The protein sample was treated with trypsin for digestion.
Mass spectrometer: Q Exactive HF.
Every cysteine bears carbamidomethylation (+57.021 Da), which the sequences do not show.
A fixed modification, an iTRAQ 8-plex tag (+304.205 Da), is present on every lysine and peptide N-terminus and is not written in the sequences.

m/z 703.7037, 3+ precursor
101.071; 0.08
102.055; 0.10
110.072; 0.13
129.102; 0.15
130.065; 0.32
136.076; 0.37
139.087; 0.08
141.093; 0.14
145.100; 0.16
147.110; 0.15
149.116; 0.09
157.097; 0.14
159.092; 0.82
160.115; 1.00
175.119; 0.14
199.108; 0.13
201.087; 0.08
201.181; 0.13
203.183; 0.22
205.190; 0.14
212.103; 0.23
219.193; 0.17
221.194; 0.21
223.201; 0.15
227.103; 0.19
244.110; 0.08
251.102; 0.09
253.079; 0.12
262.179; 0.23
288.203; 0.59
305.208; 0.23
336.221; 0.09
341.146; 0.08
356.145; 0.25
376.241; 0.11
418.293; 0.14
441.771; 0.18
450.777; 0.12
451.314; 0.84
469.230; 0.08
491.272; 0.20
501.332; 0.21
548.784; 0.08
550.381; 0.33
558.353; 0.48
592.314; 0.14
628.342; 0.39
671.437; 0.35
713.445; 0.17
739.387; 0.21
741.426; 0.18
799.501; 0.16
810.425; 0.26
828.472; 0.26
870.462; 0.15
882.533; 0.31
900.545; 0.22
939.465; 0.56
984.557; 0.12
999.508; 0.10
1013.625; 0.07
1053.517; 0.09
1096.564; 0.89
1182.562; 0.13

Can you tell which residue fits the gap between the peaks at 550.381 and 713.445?
A difference of 163.064 is observed; it matches tyrosine (Y), residue mass 163.063.

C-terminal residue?
Lysine, written K.

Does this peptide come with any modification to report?
No, none.

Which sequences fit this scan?
#1 ADTFAEWGVDYVK	99%

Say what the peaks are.
451.314 y1+ +K, 550.381 y2+ +V, 713.445 y3+ +Y, 828.472 y4+ +D, 984.557 y6+ +GV, 491.272 b2+ +AD, 592.314 b3+ +T, 739.387 b4+ +F, 810.425 b5+ +A, 939.465 b6+ +E, 1182.562 b8+ +WG, 102.055 imm. E, 136.076 imm. Y, 159.092 imm. W, 305.208 cleaved tag

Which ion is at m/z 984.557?
The peak at m/z 984.557 comes from y6+, that is, the last 6 residues (GVDYVK), charge 1+.

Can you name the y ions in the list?
y1, y2, y3, y4 and y6.

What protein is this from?
Alpha-galactosidase (C7M84_008819, A0A3R7M4M2), residues 253 to 265.

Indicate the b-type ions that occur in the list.
b2, b3, b4, b5, b6 and b8.